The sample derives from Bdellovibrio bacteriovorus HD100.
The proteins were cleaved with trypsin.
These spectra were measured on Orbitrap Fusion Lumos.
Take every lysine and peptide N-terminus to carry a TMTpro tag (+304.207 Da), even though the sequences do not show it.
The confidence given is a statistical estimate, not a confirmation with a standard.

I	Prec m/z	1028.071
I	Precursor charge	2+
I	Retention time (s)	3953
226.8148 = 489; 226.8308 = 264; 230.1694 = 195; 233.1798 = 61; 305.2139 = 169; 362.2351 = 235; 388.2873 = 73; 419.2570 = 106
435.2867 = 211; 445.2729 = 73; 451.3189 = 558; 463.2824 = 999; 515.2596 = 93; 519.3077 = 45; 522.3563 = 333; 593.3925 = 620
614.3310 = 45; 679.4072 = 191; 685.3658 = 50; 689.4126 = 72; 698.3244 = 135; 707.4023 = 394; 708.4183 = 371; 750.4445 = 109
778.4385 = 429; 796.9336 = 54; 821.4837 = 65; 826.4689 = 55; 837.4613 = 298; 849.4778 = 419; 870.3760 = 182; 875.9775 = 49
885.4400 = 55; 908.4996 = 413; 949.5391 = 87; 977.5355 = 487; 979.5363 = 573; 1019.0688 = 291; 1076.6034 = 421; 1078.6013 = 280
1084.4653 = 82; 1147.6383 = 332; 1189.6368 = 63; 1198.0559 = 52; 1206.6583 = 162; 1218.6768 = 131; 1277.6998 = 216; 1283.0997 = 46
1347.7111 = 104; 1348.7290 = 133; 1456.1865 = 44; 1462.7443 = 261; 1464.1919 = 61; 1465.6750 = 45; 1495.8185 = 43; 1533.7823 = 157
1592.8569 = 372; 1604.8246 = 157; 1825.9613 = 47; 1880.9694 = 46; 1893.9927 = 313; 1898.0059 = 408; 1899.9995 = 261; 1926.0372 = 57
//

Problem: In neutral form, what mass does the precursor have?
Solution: It comes to 2054.127 Da, via (m/z − 1.00728) × 2.

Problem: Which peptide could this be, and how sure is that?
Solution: GTPFAAQVAAEDAAK
Reliability: almost certain, 99%

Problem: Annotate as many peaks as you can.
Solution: 305.2139: intact tag, 362.2351: b1, 435.2867: a2, 445.2729: b2-H2O, 451.3189: y1, 463.2824: b2, 515.2596: PFAAQ internal, 522.3563: y2, 593.3925: y3, 614.3310: PFAAQV internal, 679.4072: a4, 707.4023: b4, 708.4183: y4, 750.4445: a5, 778.4385: b5, 796.9336: y13^2, 821.4837: a6, 837.4613: y5, 849.4778: b6, 908.4996: y6, 949.5391: a7, 977.5355: b7, 979.5363: y7, 1019.0688: prec-H2O^2, 1076.6034: b8, 1078.6013: y8, 1147.6383: b9, 1189.6368: y9-NH3, 1206.6583: y9, 1218.6768: b10, 1277.6998: y10, 1347.7111: b11, 1348.7290: y11, 1462.7443: b12, 1533.7823: b13, 1592.8569: y13, 1604.8246: b14
Likely interfering peptide: VDGLHYFSDNKDVDGDQTYMR, charge 3, m/z 1028.51; its peaks: 519.3077: b2, 689.4126: b4, 698.3244: y5, 826.4689: b5, 870.3760: y7, 1084.4653: y9